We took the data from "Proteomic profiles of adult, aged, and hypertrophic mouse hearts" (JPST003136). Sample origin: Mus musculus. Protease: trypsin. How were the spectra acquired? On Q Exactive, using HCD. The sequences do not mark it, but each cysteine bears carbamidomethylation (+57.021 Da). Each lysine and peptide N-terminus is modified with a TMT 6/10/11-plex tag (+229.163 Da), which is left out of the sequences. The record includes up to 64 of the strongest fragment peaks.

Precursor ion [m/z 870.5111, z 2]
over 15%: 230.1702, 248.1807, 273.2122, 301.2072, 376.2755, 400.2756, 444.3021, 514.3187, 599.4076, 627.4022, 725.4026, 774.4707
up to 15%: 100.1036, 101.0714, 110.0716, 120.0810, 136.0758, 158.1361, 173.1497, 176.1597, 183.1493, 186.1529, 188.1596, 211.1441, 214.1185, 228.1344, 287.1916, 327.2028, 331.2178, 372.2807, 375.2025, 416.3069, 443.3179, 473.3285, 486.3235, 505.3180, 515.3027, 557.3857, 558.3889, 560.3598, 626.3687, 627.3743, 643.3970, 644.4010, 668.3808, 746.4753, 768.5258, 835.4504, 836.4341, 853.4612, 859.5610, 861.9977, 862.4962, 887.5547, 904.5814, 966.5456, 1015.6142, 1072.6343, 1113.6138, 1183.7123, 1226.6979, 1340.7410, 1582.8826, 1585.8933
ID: AVNLFLQGYEK - 99%
Precursor mass error: +3.0 ppm
Matched intensity: 75%
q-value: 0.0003
Protein: Ryanodine receptor 2 (Ryr2, E9Q401)
Location: 3615-3625
Protein's organism: Mus musculus
Neutral mass: 1739.008 Da
Order taken from the database: none
Annotation: 376.28 -> y1+ | 505.32 -> y2+ | 668.38 -> y3+ | 725.40 -> y4+ | 853.46 -> y5+ | 966.55 -> y6+ | 1113.61 -> y7+ | 1226.70 -> y8+ | 1340.74 -> y9+ | 301.21 -> b1+ | 400.28 -> b2+ | 514.32 -> b3+ | 627.40 -> b4+ | 774.47 -> b5+ | 887.55 -> b6+ | 1015.61 -> b7+ | 1072.63 -> b8+ | 835.45 -> y5-H2O+ | 836.43 -> y5-NH3+ | 273.21 -> a1+ | 372.28 -> a2+ | 486.32 -> a3+ | 599.41 -> a4+ | 746.48 -> a5+ | 859.56 -> a6+ | 862.00 -> precursor-NH3++ | 214.12 -> internal-VN | 228.13 -> internal-NL | 327.20 -> internal-VNL | 375.20 -> internal-NLF | 101.07 -> Q immonium | 120.08 -> F immonium | 136.08 -> Y immonium | 230.17 -> intact tag | 862.50 -> precursor-NH3++ M+1